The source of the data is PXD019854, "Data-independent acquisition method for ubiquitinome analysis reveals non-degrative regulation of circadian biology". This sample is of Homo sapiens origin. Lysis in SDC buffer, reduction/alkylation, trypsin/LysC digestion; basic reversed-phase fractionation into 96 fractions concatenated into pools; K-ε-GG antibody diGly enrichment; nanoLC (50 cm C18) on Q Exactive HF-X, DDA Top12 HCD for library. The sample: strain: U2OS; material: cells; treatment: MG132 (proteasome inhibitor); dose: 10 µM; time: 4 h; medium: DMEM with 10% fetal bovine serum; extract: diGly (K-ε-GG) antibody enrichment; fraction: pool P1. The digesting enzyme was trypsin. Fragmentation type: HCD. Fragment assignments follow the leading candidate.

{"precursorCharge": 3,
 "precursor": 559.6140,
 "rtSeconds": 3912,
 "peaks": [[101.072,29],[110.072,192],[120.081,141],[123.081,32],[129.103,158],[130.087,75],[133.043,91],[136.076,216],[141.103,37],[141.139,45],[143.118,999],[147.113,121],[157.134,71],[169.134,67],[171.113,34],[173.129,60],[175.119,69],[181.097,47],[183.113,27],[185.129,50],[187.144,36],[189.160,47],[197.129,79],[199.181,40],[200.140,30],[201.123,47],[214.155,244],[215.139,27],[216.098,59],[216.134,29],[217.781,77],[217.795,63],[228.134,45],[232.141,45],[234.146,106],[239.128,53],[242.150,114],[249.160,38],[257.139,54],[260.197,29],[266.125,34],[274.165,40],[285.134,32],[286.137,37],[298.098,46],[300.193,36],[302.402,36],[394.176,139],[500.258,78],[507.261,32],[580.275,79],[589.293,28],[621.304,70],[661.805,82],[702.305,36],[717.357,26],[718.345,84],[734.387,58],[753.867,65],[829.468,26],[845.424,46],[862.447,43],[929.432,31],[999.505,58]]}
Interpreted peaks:
143.118  a1
214.155  a2
136.076  Imm-Y
110.072  Imm-H
129.103  y1-H2O
394.176  y3
147.113  y1
242.150  b2
234.146  y2
133.043  Imm-C(cam)
718.345  y11++
661.805  y10++
580.275  y9++
500.258  y8++
130.087  y1-NH3
157.134  internal-AL-CO
621.304  y5
753.867  y12++
999.505  y8
734.387  y6
185.129  internal-AL
845.424  y7-NH3
298.098  internal-C[Carbamidomethyl]H
228.134  internal-LN
862.447  y7
266.125  internal-HQ
171.113  b1
507.261  y4
200.140  internal-LN-CO
216.134  y2-H2O
101.072  Imm-Q
717.357  y6-NH3
Candidate: [Carbamidomethyl]-IALYC[Carbamidomethyl]HQLNIC[Carbamidomethyl]SK
Est. probability: 0.85
PTMs: carbamidomethylation on the N-terminus, carbamidomethylation on C5 and carbamidomethylation on C11
Formula: C72H117N21O21S2
Calculated monoisotopic mass: 1675.8174 Da
Mass error: +1.6 ppm
Cleavages seen: 12 of 12
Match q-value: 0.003
Residues the ladder does not order: none